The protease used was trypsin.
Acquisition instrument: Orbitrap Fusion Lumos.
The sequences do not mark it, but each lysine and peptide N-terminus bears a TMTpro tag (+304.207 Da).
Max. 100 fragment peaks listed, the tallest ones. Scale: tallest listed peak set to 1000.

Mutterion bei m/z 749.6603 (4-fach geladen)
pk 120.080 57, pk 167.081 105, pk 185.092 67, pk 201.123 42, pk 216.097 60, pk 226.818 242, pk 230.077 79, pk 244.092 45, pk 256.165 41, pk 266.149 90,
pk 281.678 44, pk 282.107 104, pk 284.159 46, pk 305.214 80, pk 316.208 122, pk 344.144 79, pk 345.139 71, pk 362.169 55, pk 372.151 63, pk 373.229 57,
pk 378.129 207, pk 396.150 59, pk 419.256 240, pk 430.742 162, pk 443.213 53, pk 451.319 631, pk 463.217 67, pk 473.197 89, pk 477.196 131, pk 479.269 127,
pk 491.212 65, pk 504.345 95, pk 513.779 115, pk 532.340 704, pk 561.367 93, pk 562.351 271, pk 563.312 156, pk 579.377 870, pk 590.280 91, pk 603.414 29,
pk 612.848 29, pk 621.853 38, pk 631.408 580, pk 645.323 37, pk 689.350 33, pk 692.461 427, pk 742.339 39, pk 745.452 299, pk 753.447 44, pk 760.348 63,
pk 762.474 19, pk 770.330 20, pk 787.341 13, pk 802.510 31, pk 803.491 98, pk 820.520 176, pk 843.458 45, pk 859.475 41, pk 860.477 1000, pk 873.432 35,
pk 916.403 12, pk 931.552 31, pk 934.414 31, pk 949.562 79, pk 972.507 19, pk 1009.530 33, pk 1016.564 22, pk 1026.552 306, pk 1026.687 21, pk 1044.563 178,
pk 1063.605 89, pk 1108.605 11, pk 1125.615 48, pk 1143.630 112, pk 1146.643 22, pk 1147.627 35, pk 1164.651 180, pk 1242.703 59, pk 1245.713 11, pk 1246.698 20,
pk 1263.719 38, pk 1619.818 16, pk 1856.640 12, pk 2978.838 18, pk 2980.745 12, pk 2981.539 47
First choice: NIVNDPSVVFDDIVTNEQIQK
Estimated confidence: 99%
Formula: C120[13C]14H217N29[15N]4O43 | Precursor mass error: -1.3 ppm | Share of listed intensity explained: 81% | Bond coverage: 17 of 20 | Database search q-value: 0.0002 | Precursor neutral mass: 2994.612 Da
Peaks accounted for: 120.08 F immonium; 167.08 internal PS-18; 185.09 internal PS; 201.12 internal VT; 216.10 internal TN; 230.08 internal ND; 244.09 internal NE; 266.15 internal PSV-18; 281.68 y2-17(2+); 284.16 internal PSV; 305.21 whole tag; 344.14 internal DDI; 345.14 internal TNE; 362.17 internal VFD; 372.15 internal NEQ; 378.13 internal FDD; 419.26 b1; 443.21 internal DDIV; 451.32 y1; 473.20 internal TNEQ; 477.20 internal VFDD; 491.21 internal FDDI; 504.35 a2; 532.34 b2; 561.37 y2-18; 562.35 y2-17; 579.38 y2; 603.41 a3; 631.41 b3; 645.32 internal PSVVFD; 692.46 y3; 745.45 b4; 802.51 y4-18; 803.49 y4-17; 820.52 y4; 843.46 b5-17; 860.48 b5; 931.55 y5-18; 949.56 y5; 1016.56 a7; 1026.55 b7-18; 1044.56 b7; 1063.61 y6; 1125.62 b8-18; 1143.63 b8; 1146.64 y7-18; 1147.63 y7-17; 1164.65 y7; 1242.70 b9; 1245.71 y8-18; 1246.70 y8-17; 1263.72 y8; 1619.82 b12